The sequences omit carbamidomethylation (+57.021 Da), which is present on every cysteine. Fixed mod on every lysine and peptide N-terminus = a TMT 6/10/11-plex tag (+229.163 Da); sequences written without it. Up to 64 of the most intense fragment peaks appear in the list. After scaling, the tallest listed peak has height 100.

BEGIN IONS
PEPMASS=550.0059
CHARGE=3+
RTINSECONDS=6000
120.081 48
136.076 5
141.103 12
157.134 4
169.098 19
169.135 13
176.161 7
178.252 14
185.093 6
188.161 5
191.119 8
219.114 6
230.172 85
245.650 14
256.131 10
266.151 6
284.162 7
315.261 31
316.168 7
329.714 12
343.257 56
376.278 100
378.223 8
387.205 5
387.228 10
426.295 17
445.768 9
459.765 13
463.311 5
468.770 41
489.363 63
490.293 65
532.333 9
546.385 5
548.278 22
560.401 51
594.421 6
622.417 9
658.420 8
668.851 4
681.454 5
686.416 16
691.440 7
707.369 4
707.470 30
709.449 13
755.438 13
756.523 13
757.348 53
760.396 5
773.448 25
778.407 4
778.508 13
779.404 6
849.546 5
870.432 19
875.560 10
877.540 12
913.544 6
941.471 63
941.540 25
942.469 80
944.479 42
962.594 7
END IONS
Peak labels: 120.081 [imm(F)], 141.103 [PA-CO internal], 169.098 [PA internal], 185.093 [SP internal], 191.119 [AF-CO internal], 219.114 [AF internal], 230.172 [tag ion], 256.131 [SPA internal], 266.151 [PVS-H2O internal], 284.162 [PVS internal], 315.261 [a1], 316.168 [PAF internal], 343.257 [b1], 376.278 [y1], 387.205 [PAFA internal], 426.295 [b2-CH4SO], 489.363 [y2], 490.293 [b2], 560.401 [y3], 622.417 [b4-CH4SO], 658.420 [a4], 686.416 [b4], 707.470 [y4], 709.449 [b5-CH4SO], 755.438 [b5-H2O], 773.448 [b5], 778.508 [y5], 875.560 [y6], 877.540 [b7-CH4SO], 913.544 [a7], 941.540 [b7], 962.594 [y7]
Match: IM[+15.9949]PVSPAFAIK (99%)
PTMs: oxidation on M2
Chemical formula: C72[13C]8H132N14[15N]2O18S
Matched intensity: 61%
Bonds covered: 9 of 10
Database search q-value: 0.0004
From protein: acetyl-CoA C-acetyltransferase (Dhaf_0602, B8FV22)
Order taken from the database: P3-V4

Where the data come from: In terms of species, the sample is from Desulfitobacterium hafniense DCB-2. Sample conditions: strain: DCB-2; material: cells; extract: OFF-Gel peptide fraction; fraction: 12. For digestion, trypsin was used. The fragmentation method was HCD, and the measurements were made on Orbitrap Fusion Lumos.